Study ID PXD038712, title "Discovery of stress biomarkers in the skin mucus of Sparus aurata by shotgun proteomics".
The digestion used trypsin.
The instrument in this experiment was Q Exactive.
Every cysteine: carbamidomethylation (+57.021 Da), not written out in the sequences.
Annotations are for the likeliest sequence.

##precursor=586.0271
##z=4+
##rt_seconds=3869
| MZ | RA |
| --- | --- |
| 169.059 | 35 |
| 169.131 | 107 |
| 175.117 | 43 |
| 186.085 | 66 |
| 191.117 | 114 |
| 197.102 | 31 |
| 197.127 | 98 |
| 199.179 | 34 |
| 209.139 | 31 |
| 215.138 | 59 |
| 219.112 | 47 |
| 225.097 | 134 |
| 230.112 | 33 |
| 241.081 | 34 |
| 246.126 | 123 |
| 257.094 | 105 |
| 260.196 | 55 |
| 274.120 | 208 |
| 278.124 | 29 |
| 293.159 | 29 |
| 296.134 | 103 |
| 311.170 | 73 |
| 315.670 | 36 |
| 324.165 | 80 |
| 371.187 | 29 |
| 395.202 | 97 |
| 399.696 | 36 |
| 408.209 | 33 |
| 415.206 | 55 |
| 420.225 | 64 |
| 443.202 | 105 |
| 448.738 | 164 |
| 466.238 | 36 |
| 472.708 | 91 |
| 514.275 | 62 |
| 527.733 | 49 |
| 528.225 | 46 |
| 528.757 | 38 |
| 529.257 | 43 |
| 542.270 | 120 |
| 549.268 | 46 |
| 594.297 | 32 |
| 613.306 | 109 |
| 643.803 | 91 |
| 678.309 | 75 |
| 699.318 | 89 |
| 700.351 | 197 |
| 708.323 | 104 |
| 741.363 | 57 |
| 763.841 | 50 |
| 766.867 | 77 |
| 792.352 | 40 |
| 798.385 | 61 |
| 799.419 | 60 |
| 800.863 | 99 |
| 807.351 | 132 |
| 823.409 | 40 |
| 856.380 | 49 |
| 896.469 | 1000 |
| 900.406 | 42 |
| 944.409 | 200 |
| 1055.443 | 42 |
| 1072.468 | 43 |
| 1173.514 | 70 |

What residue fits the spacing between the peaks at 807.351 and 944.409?
Between the peaks lies a gap of 137.058, matching histidine (H), for which the residue mass is 137.059.

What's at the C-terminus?
It is lysine (K).

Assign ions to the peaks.
- y7, 944.409
- y6, 807.351
- b5, 542.270
- a2, 191.117
- b6, 613.306
- b4, 443.202
- y11^2, 708.323
- internal ASH, 296.134
- y13^2, 800.863
- internal ASHV, 395.202
- y7^2, 472.708
- y10^2, 643.803
- y11-H2O^2, 699.318
- internal SHV, 324.165
- y5, 678.309
- y9, 1173.514
- y3, 420.225
- a5, 514.275
- b8, 798.385
- b7, 741.363
- a4, 415.206
- y2, 260.196
- y12-NH3^2, 763.841
- y8-H2O^2, 527.733
- y14-NH3^2, 856.380
- b2, 219.112
- y8-NH3^2, 528.225
- y4, 549.268
- y8, 1072.468
- y15^2, 900.406
- y8-NH3, 1055.443
- y13-NH3^2, 792.352
- b8^2, 399.696
- b7^2, 371.187
- internal ASH-H2O, 278.124

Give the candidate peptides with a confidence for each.
FASHVAQGQELTQHEEECLK [confident, 99%]

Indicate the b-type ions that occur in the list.
b2, b4, b5, b6, b7 and b8.

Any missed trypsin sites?
No, none.

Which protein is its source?
Si:ch211-210b2.2 (LOC115569421, A0A671THX7), residues 430 to 449.